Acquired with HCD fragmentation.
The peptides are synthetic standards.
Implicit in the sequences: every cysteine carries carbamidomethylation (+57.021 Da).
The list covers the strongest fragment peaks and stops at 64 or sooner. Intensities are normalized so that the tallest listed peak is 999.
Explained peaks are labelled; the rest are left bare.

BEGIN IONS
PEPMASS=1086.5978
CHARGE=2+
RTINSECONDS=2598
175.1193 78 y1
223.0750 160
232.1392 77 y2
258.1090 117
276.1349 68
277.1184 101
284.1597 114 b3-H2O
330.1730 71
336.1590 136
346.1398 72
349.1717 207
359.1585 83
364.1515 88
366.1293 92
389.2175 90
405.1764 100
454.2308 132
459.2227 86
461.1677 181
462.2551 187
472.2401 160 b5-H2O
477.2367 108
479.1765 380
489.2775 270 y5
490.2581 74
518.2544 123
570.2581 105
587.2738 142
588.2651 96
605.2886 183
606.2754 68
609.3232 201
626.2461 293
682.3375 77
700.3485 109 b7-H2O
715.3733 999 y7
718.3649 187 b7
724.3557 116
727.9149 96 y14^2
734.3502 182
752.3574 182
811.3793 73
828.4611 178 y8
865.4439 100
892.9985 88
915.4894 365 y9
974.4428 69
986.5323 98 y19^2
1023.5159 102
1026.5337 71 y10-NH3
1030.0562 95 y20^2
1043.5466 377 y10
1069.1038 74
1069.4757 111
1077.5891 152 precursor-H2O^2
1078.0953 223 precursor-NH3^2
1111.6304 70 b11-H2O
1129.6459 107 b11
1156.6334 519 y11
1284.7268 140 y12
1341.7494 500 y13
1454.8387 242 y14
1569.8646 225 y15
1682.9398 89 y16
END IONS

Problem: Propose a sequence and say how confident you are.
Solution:
1. ISTSTLDLGKLQSLPEGSLGR, confident